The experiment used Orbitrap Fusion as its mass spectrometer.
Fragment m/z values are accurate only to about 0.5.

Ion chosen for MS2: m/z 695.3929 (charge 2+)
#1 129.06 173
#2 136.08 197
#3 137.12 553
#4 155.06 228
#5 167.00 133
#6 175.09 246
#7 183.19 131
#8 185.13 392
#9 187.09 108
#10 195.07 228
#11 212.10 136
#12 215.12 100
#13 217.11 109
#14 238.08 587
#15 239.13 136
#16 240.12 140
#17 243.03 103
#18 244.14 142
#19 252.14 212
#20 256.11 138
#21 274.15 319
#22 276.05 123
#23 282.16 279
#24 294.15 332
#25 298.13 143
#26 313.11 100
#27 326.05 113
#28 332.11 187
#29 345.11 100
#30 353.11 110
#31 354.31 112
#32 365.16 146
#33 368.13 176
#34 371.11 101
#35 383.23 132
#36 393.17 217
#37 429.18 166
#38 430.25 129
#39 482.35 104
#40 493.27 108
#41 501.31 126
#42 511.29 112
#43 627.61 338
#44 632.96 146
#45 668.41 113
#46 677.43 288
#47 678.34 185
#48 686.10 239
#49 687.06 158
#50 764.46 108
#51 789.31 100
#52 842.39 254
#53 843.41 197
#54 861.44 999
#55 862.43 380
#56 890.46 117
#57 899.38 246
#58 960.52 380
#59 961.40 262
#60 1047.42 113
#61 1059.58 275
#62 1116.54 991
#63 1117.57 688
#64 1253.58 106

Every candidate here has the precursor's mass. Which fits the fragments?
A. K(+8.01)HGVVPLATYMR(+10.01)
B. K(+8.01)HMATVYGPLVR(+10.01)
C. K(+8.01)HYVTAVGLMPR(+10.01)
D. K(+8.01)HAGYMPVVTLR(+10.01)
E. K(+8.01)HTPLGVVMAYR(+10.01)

Candidate A.

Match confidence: very strong, 99%
Ions assigned:
ion	m/z
y7	861.44
y10	1116.54
y10 iso1	1117.57
y1	185.13
y7 iso1	862.43
y8	960.52
y11++	627.61
b2	274.15
y9	1059.58
y8 iso1	961.40
Y immonium	136.08
y2-H2O	298.13
b2-H2O	256.11
b4	430.25
a5	501.31
b5-H2O	511.29
y6	764.46
y11	1253.58
b3-H2O	313.11